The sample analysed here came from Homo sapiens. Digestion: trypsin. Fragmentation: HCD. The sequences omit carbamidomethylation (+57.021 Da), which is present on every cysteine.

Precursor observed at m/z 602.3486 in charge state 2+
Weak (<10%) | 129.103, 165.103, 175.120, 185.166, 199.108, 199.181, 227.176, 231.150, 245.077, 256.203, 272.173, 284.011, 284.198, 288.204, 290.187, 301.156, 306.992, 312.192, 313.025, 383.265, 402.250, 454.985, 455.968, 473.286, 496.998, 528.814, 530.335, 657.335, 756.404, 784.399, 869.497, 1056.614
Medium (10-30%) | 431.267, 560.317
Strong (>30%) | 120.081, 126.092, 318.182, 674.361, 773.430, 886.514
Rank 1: [+42.0106]-FKLVNSANIR
Reliability: 0.70
Could also be: FK[+42.0106]LVNSANIR (prob. 0.30)
Taxon: Homo sapiens | Precursor neutral mass: 1202.683 Da
Ion assignments, assuming the first: y1 at 175.12, y2 at 288.20, y3 at 402.25, y4 at 473.29, y5 at 560.32, y6 at 674.36, y7 at 773.43, y8 at 886.51, b2 at 318.18, b3 at 431.27, b4 at 530.34, y6-NH3 at 657.34, y7-NH3 at 756.40, b2-NH3 at 301.16, a2 at 290.19, F immonium at 120.08